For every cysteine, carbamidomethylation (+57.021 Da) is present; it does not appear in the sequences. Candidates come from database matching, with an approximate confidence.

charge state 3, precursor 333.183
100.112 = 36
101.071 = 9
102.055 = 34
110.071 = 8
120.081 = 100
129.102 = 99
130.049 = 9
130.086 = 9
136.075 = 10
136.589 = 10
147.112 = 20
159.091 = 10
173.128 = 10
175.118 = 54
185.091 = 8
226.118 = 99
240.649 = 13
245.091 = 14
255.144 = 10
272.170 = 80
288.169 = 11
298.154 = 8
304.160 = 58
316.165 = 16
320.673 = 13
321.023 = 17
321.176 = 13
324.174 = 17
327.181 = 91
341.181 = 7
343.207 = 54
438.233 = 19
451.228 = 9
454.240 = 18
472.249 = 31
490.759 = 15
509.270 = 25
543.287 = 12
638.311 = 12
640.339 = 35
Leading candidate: QTKPAEAPR
Confidence: 99%
Modified residues: none | Formula: C42H72N14O14 | Matched intensity: 46% | Cleavages seen: 6 of 8 | Source protein: Protein RRP5 homolog (PDCD11, Q14690) | Location: 1522-1530 | Species: Homo sapiens | Measured neutral mass: 996.527 Da | Order not fixed by the main ion series: Q1-K3
Marked peaks: 101.071: a1, 102.055: imm(E), 136.589: y2(2+), 175.118: y1, 255.144: y2-NH3, 272.170: y2, 320.673: y6(2+), 327.181: prec-H2O(3+), 341.181: b3-NH3, 343.207: y3, 438.233: b4-NH3, 454.240: y4-H2O, 472.249: y4, 509.270: b5-NH3, 543.287: y5, 638.311: b6-NH3, 640.339: y6

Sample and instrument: Source organism: Homo sapiens. The sample: strain: K562; material: nuclei; treatment: UV crosslinking; dose: 0.4 J/cm2 UVC; extract: serial poly(A) RNA interactome capture; method: nanoLC-MS/MS Q Exactive Plus, data-dependent; fraction: strong anion exchange pH 11. Enzyme: trypsin. The peptide ions were fragmented by HCD.